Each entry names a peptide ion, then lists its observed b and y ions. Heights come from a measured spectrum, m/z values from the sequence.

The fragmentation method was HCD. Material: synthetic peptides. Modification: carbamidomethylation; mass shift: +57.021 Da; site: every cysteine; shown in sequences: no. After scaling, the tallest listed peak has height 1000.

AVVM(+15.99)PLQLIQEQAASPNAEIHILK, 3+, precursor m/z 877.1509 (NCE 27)
147.113: 35 = y(1), 171.113: 286 = b(2)
260.197: 63 = y(2), 270.181: 358 = b(3)
373.281: 49 = y(3), 417.217: 407 = b(4)
510.340: 163 = y(4), 514.269: 12 = b(5)
517.803: 304 = y(9)++, 561.319: 174 = y(10)++
596.838: 48 = y(11)++, 623.424: 61 = y(5)
627.353: 63 = b(6), 632.356: 43 = y(12)++
696.386: 16 = y(13)++, 752.466: 34 = y(6)
755.412: 157 = b(7), 760.907: 32 = y(14)++
823.504: 61 = y(7), 824.936: 41 = y(15)++
868.496: 181 = b(8), 881.478: 53 = y(16)++
937.547: 64 = y(8), 938.020: 63 = y(17)++
981.580: 193 = b(9), 1002.050: 53 = y(18)++
1034.599: 663 = y(9), 1058.592: 20 = y(19)++
1107.118: 1000 = y(20)++, 1109.639: 80 = b(10)
1121.631: 426 = y(10), 1180.636: 183 = y(21)++
1192.668: 352 = y(11), 1230.170: 70 = y(22)++
1238.681: 54 = b(11), 1263.706: 193 = y(12)
1366.740: 21 = b(12), 1391.764: 61 = y(13)
1437.777: 17 = b(13), 1508.814: 19 = b(14)
1520.807: 58 = y(14), 1648.865: 37 = y(15)
1761.949: 12 = y(16), 1875.033: 17 = y(17)

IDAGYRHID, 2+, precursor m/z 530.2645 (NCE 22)
229.118: 262 = b(2), 247.129: 130 = y(2)
300.155: 69 = b(3), 357.177: 24 = b(4)
384.188: 51 = y(3), 407.204: 124 = b(7)++
416.209: 1000 = y(7)++, 463.746: 685 = b(8)++
473.723: 296 = y(8)++, 540.289: 42 = y(4)
676.341: 51 = b(6), 703.352: 65 = y(5)
760.374: 198 = y(6), 813.400: 394 = b(7)
831.411: 332 = y(7), 946.438: 254 = y(8)

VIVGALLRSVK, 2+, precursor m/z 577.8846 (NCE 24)
147.113: 199 = y(1), 213.160: 781 = b(2)
246.181: 29 = y(2), 312.228: 117 = b(3)
333.213: 48 = y(3), 369.250: 34 = b(4)
411.782: 10 = b(8)++, 422.274: 114 = y(8)++
440.287: 75 = b(5), 455.298: 38 = b(9)++
471.808: 1000 = y(9)++, 489.314: 87 = y(4)
528.350: 198 = y(10)++, 553.371: 53 = b(6)
602.398: 122 = y(5), 666.455: 14 = b(7)
715.482: 127 = y(6), 786.520: 108 = y(7)
822.556: 40 = b(8), 843.541: 542 = y(8)
909.588: 58 = b(9), 942.609: 748 = y(9)
1008.656: 202 = b(10), 1055.693: 16 = y(10)

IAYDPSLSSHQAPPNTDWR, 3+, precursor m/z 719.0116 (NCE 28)
175.119: 23 = y(1), 185.128: 377 = b(2)
348.192: 45 = b(3), 361.198: 289 = y(2)
443.214: 111 = y(7)++, 463.219: 131 = b(4)
476.225: 8 = y(3), 560.271: 7 = b(5)
577.273: 10 = y(4), 611.292: 23 = y(10)++
635.807: 10 = b(12)++, 654.808: 8 = y(11)++
684.333: 10 = b(13)++, 691.316: 9 = y(5)
698.324: 49 = y(12)++, 754.866: 35 = y(13)++
788.369: 61 = y(6), 798.382: 69 = y(14)++
846.908: 1000 = y(15)++, 847.420: 909 = b(8)
885.421: 460 = y(7), 904.422: 260 = y(16)++
956.458: 144 = y(8), 985.953: 575 = y(17)++
1021.472: 283 = y(18)++, 1084.517: 68 = y(9)
1221.576: 22 = y(10), 1270.606: 24 = b(12)
1308.608: 10 = y(11), 1395.640: 8 = y(12)

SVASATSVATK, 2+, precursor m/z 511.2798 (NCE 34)
147.113: 36 = y(1), 187.108: 684 = b(2)
248.160: 87 = y(2), 258.145: 131 = b(3)
303.676: 5 = y(6)++, 319.198: 202 = y(3)
345.177: 19 = b(4), 382.711: 7 = y(8)++
416.214: 5 = b(5), 418.266: 76 = y(4)
505.298: 122 = y(5), 517.262: 47 = b(6)
606.346: 241 = y(6), 677.383: 227 = y(7)
764.415: 431 = y(8), 774.399: 23 = b(9)
835.452: 1000 = y(9), 934.520: 5 = y(10)

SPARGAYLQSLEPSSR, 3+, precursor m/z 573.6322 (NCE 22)
223.622: 105 = y(4)++, 262.151: 8 = y(2)
288.143: 21 = y(5)++, 344.685: 26 = y(6)++
349.183: 11 = y(3), 352.180: 47 = b(7)++
388.201: 68 = y(7)++, 408.722: 203 = b(8)++
412.230: 9 = b(4), 446.236: 1000 = y(4)
452.230: 94 = y(8)++, 472.751: 406 = b(9)++
508.772: 47 = y(9)++, 516.267: 350 = b(10)++
540.289: 47 = b(6), 572.809: 168 = b(11)++
575.278: 679 = y(5), 637.330: 422 = b(12)++
688.362: 294 = y(6), 703.352: 184 = b(7)
767.902: 9 = y(14)++, 775.394: 628 = y(7)
816.429: 268 = y(15)++, 816.436: 268 = b(8)
903.453: 140 = y(8), 944.495: 141 = b(9)
1031.527: 105 = b(10), 1144.611: 32 = b(11)
1273.654: 31 = b(12)

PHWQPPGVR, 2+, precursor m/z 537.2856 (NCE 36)
175.119: 293 = y(1), 235.119: 963 = b(2)
263.161: 12 = y(5)++, 421.198: 89 = b(3)
428.262: 66 = y(4), 488.759: 141 = y(8)++
525.314: 698 = y(5), 549.257: 20 = b(4)
653.373: 375 = y(6), 839.452: 1000 = y(7)
976.511: 64 = y(8)

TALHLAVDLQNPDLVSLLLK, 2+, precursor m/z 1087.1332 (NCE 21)
147.113: 255 = y(1), 260.197: 323 = y(2)
423.235: 426 = b(4), 536.319: 987 = b(5)
573.397: 536 = y(5), 607.356: 644 = b(6)
706.425: 1000 = b(7), 800.938: 219 = b(15)++
821.452: 704 = b(8), 844.454: 340 = b(16)++
934.536: 498 = b(9), 944.549: 590 = y(17)++
957.538: 540 = b(18)++, 997.629: 881 = y(9)
1001.091: 185 = y(18)++, 1014.080: 347 = b(19)++
1062.594: 747 = b(10), 1111.672: 732 = y(10)
1176.637: 729 = b(11), 1239.731: 363 = y(11)
1273.690: 887 = b(12), 1352.815: 309 = y(12)
1388.717: 270 = b(13), 1467.842: 701 = y(13)
1600.869: 379 = b(15), 1637.947: 632 = y(15)

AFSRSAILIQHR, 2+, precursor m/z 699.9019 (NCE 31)
175.119: 1000 = y(1), 219.113: 126 = b(2)
306.145: 53 = b(3), 312.178: 132 = y(2)
440.236: 163 = y(3), 462.246: 185 = b(4)
547.333: 44 = y(9)++, 553.320: 138 = y(4)
590.849: 94 = y(10)++, 612.846: 45 = b(11)++
620.315: 74 = b(6), 666.405: 207 = y(5)
733.399: 107 = b(7), 779.489: 147 = y(6)
846.483: 162 = b(8), 850.526: 154 = y(7)
937.558: 322 = y(8), 959.567: 217 = b(9)
1087.626: 263 = b(10), 1180.691: 54 = y(10)
1224.685: 404 = b(11)

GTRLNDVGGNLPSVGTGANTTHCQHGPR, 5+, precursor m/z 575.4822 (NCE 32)
159.076: 78 = b(2), 165.100: 14 = y(3)++
175.119: 93 = y(1), 272.172: 70 = y(2)
297.805: 10 = y(7)+++, 315.178: 80 = b(3)
329.169: 61 = b(6)++, 365.170: 20 = y(9)+++
378.704: 54 = b(7)++, 403.184: 13 = y(10)+++
407.214: 15 = b(8)++, 428.262: 27 = b(4)
435.725: 30 = b(9)++, 445.871: 20 = y(12)+++
446.204: 101 = y(7)++, 466.252: 107 = y(4)
479.553: 30 = y(13)+++, 492.746: 93 = b(10)++
496.728: 94 = y(8)++, 498.560: 26 = y(14)+++
531.583: 16 = y(15)+++, 542.305: 94 = b(5)
547.251: 86 = y(9)++, 549.289: 242 = b(11)++
592.945: 725 = y(17)+++, 594.311: 90 = y(5)
604.273: 138 = y(10)++, 630.639: 26 = y(18)+++
639.791: 74 = y(11)++, 641.331: 33 = b(13)++
657.331: 1000 = b(6), 668.302: 322 = y(12)++
687.661: 28 = y(20)+++, 718.826: 154 = y(13)++
739.691: 45 = y(22)+++, 747.337: 767 = y(14)++
754.341: 149 = y(6), 756.400: 166 = b(7)
796.871: 284 = y(15)++, 813.421: 70 = b(8)
840.387: 376 = y(16)++, 870.443: 95 = b(9)
888.913: 420 = y(17)++, 891.400: 102 = y(7)
984.486: 302 = b(10), 992.448: 58 = y(8)
1093.496: 31 = y(9), 1097.570: 79 = b(11)
1207.539: 18 = y(10), 1335.597: 18 = y(12)